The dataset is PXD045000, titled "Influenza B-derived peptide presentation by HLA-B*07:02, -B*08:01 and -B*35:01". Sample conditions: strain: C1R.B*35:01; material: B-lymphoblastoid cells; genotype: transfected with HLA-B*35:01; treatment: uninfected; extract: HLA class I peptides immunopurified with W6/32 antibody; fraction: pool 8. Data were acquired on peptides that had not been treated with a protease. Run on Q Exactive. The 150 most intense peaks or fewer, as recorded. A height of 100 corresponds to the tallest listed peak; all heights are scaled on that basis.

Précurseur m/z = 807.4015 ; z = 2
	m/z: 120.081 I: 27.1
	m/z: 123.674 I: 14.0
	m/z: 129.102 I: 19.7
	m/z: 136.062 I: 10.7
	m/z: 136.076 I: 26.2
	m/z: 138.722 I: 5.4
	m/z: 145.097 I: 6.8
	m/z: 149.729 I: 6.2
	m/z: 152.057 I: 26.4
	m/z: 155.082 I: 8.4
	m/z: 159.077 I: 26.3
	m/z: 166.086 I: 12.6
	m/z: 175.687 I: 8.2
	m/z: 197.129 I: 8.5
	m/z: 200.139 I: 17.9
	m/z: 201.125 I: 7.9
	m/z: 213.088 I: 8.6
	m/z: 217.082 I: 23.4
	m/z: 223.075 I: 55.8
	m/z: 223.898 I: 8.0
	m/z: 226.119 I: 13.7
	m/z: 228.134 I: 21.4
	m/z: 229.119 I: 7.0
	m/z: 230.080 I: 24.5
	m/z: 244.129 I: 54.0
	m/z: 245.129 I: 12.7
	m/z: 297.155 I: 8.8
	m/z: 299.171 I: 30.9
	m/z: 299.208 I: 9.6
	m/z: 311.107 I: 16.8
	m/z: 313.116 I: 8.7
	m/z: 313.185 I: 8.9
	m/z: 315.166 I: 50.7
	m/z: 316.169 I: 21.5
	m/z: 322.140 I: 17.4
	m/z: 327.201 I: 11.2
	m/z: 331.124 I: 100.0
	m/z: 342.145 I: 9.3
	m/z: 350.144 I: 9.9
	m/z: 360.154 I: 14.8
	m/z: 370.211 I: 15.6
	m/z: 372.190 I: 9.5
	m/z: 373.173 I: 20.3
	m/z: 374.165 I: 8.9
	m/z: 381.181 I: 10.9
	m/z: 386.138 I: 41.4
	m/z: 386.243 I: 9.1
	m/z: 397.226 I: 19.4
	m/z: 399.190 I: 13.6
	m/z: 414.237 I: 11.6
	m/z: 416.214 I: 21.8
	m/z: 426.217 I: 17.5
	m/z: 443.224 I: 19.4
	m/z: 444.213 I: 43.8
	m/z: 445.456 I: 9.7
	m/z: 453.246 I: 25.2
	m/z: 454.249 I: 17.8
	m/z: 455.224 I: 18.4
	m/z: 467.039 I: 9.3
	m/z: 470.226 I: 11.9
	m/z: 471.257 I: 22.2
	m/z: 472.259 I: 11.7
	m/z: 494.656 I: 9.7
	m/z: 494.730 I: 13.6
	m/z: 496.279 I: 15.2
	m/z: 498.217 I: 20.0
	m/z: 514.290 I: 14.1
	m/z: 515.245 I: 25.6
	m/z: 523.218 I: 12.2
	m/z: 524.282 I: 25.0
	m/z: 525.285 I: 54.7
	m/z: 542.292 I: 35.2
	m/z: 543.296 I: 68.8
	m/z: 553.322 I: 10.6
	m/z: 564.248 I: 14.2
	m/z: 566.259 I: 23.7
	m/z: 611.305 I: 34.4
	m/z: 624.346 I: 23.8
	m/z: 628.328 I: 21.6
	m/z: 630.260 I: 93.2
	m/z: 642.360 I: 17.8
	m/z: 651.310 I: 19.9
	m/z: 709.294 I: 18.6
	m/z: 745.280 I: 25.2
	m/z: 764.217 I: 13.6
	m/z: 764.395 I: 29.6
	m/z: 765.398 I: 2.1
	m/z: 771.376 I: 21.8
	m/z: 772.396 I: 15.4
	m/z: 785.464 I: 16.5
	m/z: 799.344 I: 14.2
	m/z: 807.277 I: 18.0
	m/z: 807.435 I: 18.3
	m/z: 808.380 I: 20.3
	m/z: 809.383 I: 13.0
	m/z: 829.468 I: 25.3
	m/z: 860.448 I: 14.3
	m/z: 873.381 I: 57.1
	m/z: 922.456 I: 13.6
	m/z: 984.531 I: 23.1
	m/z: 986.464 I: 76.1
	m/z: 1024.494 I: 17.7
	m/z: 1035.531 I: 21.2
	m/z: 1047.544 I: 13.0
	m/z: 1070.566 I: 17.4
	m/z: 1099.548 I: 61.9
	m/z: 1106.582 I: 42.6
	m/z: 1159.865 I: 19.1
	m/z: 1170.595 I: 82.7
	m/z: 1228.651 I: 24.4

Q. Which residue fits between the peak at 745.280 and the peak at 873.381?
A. For a gap of 128.101, the match is lysine (K), with residue mass 128.095.

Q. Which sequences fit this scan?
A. {"TDNIALLKDPFYM[+15.9949]G": "firm"}

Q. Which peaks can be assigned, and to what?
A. b3 (331.12), y5 (630.26), y10 (1170.60), y8 (986.46), y9 (1099.55), y7 (873.38), y2 (223.08), b4 (444.21), y10-CH4SO (1106.58), y3 (386.14), b6-NH3 (611.31), NIA internal (299.17), imm(F) (120.08), y2-CH4SO (159.08), imm(Y) (136.08), b5 (515.25), y6 (745.28), b11 (1228.65), y5-CH4SO (566.26), b2 (217.08), b9 (984.53), a4 (416.21), b6 (628.33), b5-NH3 (498.22), y3-CH4SO (322.14), DPF internal (360.15), y7-CH4SO (809.38), DPFY internal (523.22), b3-H2O (313.12)

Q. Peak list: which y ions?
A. y2, y3, y5, y6, y7, y8, y9 and y10.

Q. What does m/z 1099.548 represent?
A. The signal at m/z 1099.548 corresponds to y9, namely the last 9 residues (LLKDPFYMG), charge 1+.

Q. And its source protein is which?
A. NAD-dependent malic enzyme, mitochondrial (ME2, P23368), residues 207 to 220.

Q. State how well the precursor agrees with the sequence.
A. Theory gives m/z 807.3976; the error is then +4.8 ppm.